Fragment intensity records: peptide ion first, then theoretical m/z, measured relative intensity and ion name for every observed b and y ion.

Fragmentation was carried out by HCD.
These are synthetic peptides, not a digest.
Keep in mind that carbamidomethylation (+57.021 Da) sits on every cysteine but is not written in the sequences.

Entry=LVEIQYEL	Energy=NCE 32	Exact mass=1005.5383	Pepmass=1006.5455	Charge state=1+
Mass|RA|Annotation
213.160|56|b2
261.145|3|y2
342.202|100|b3
424.208|6|y3
455.286|19|b4
552.266|5|y4
583.345|8|b5
746.408|5|b6
875.451|2|b7

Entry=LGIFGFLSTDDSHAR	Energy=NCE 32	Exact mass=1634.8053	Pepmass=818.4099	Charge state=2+
Mass|RA|Annotation
171.113|6|b2
175.119|9|y1
246.156|5|y2
284.197|27|b3
383.215|4|y3
431.265|4|b4
444.694|2|y8(2+)
470.247|27|y4
488.287|7|b5
501.236|4|y9(2+)
574.770|2|y10(2+)
585.274|19|y5
603.281|7|y11(2+)
635.355|10|b6
676.815|21|y12(2+)
700.301|11|y6
748.439|3|b7
761.868|3|y14(2+)
801.349|24|y7
888.381|100|y8
1001.465|73|y9
1148.533|33|y10
1205.555|77|y11
1352.623|30|y12

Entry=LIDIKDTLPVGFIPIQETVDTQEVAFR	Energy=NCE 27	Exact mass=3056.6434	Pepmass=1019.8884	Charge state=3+
Mass|RA|Annotation
175.119|7|y1
227.175|8|b2
322.187|8|y2
342.202|5|b3
393.224|21|y3
455.286|4|b4
492.293|7|y4
505.300|3|b9(2+)
554.834|4|b10(2+)
583.345|19|b11(2+)
621.336|6|y5
656.879|19|b12(2+)
698.408|3|b6
711.847|10|y12(2+)
713.421|5|b13(2+)
749.394|8|y6
761.948|2|b14(2+)
799.456|6|b7
816.915|100|y14(2+)
850.442|16|y7
873.457|11|y15(2+)
882.519|2|b16(2+)
912.540|33|b8
947.040|2|b17(2+)
965.469|35|y8
1064.537|21|y9
1073.563|9|y19(2+)
1108.661|8|b10
1294.627|21|y11
1312.751|30|b12
1333.220|4|b24(2+)
1416.245|2|y25(2+)
1422.686|17|y12
1425.835|43|b13
1535.770|4|y13
1632.823|74|y14
1745.907|1|y15

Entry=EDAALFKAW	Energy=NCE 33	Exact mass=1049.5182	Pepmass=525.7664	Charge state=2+
Mass|RA|Annotation
205.097|28|y1
245.077|62|b2
276.134|23|y2
316.114|43|b3
332.694|9|y5(2+)
368.213|1|y6(2+)
387.151|17|b4
404.229|81|y3
500.235|4|b5
551.298|100|y4
664.382|46|y5
735.419|21|y6
806.456|10|y7
846.436|4|b8
921.483|3|y8

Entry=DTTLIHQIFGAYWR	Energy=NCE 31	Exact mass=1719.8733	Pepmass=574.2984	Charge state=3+
Mass|RA|Annotation
175.119|19|y1
217.082|27|b2
262.634|5|y3(2+)
318.130|6|b3
361.198|14|y2
400.198|5|y6(2+)
405.211|2|b7(2+)
431.214|5|b4
524.262|25|y3
544.298|4|b5
589.299|63|y9(2+)
595.299|18|y4
645.841|21|y10(2+)
652.320|100|y5
681.357|7|b6
702.383|14|y11(2+)
752.907|44|y12(2+)
799.389|89|y6
809.415|20|b7
912.473|39|y7
922.499|11|b8
1040.531|36|y8
1177.590|8|y9
1290.674|3|y10